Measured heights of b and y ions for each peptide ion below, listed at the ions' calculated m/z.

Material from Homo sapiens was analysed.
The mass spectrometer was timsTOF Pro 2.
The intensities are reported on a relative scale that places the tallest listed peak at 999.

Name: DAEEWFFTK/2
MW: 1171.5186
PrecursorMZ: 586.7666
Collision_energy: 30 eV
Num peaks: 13
248.160 266 y2
316.114 229 b3
395.229 198 y3
445.157 99 b4
542.297 535 y4
631.236 198 b5
728.377 880 y5
778.304 113 b6
857.419 999 y6
925.373 170 b7
986.462 390 y7
1026.420 156 b8
1057.499 99 y8

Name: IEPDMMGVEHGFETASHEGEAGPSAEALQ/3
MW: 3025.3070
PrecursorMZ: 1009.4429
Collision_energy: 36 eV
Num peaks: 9
531.277 638 y5
715.362 428 y7
772.384 302 y8
1092.454 999 b20^2+
1127.973 420 b21^2+
1139.486 201 b10
1156.483 470 b22^2+
1384.084 621 b27^2+
1440.626 353 b28^2+

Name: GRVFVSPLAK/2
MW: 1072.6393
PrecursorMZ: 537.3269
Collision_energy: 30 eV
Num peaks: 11
218.150 391 y2
331.234 348 y3
428.287 188 y4
515.319 413 y5
559.335 376 b5
614.387 159 y6
646.367 999 b6
761.456 391 y7
856.504 369 b8
860.524 166 y8
927.541 500 b9

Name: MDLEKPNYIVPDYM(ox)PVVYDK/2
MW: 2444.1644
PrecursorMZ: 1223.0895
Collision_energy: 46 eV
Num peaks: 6
489.201 679 b4
617.296 999 b5
720.393 278 y6
1145.518 278 y9
1203.608 618 b10
1242.571 103 y10

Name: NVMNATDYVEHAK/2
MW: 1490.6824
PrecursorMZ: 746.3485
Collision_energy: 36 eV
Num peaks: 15
214.119 535 b2
345.159 999 b3
459.202 207 b4
484.251 107 y4
530.239 585 b5
583.320 514 y5
631.287 300 b6
746.314 564 b7
746.383 71 y6
861.410 585 y7
962.458 357 y8
1008.445 314 b9
1033.495 385 y9
1147.538 193 y10
1278.578 435 y11

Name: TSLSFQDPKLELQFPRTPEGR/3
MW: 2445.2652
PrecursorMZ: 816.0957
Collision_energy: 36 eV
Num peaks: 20
361.183 409 y3
389.203 314 b4
480.257 980 y8^2+
536.271 209 b5
600.828 970 y10^2+
664.330 647 b6
665.349 533 y11^2+
680.361 352 b12^2+
779.357 999 b7
785.939 628 y13^2+
817.925 105 b14^2+
834.465 885 y14^2+
891.979 761 y15^2+
956.008 657 y16^2+
959.506 685 y8
1029.542 733 y17^2+
1073.058 533 y18^2+
1129.600 200 y19^2+
1136.584 380 b20^2+
1246.631 95 b11

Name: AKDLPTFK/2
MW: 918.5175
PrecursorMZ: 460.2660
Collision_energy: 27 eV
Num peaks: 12
200.139 43 b2
294.181 88 y2
315.166 94 b3
395.229 106 y3
428.250 212 b4
492.282 390 y4
525.303 17 b5
605.366 189 y5
626.351 63 b6
720.393 999 y6
773.419 69 b7
848.488 76 y7

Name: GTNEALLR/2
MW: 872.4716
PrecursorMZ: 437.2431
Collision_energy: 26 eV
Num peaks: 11
273.119 68 b3
288.203 203 y2
401.287 370 y3
402.162 102 b4
472.324 655 y4
473.199 33 b5
586.283 68 b6
601.367 582 y5
699.367 15 b7
715.410 999 y6
816.457 40 y7

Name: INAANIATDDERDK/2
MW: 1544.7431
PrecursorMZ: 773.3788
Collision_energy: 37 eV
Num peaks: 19
228.134 482 b2
262.140 500 y2
299.171 999 b3
370.208 892 b4
418.241 562 y3
484.251 482 b5
547.283 839 y4
597.336 553 b6
662.310 571 y5
668.373 321 b7
777.337 277 y6
878.385 482 y7
884.447 678 b9
949.422 937 y8
999.474 259 b10
1062.506 428 y9
1176.549 339 y10
1318.623 241 y12
1432.666 98 y13

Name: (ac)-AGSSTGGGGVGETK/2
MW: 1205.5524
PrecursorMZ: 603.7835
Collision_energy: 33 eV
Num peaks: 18
248.160 543 y2
258.108 463 b3
345.140 369 b4
377.203 469 y3
434.225 523 y4
533.293 362 y5
560.231 315 b7
590.314 101 y6
617.253 349 b8
647.336 335 y7
674.274 261 b9
704.357 496 y8
761.379 999 y9
773.342 67 b10
862.427 543 y10
949.458 382 y11
1036.491 329 y12
1093.512 74 y13

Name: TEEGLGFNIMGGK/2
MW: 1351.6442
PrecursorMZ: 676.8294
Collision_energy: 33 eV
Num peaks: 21
204.134 127 y2
231.098 166 b2
261.156 185 y3
360.140 135 b3
392.196 250 y4
417.162 525 b4
505.280 107 y5
530.246 323 b5
587.267 70 b6
619.323 355 y6
734.336 84 b7
766.392 210 y7
823.413 999 y8
848.378 30 b8
936.497 283 y9
961.463 34 b9
993.519 481 y10
1092.503 86 b10
1122.561 498 y11
1149.525 79 b11
1251.604 34 y12

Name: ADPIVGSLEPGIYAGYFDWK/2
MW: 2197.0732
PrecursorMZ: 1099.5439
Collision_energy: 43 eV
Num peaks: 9
496.277 550 b5
595.287 434 y4
640.330 594 b7
753.414 999 b8
815.372 376 y6
882.457 333 b9
1149.615 348 b12
1316.631 174 y11
1383.715 376 b14

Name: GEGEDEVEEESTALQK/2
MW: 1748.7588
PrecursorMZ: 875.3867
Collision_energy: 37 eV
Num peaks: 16
275.171 469 y2
388.255 699 y3
459.293 212 y4
488.162 477 b5
560.340 177 y5
617.205 460 b6
647.372 203 y6
716.273 999 b7
776.415 310 y7
845.316 548 b8
905.457 831 y8
974.359 97 b9
1034.500 521 y9
1133.568 186 y10
1262.611 663 y11
1377.638 592 y12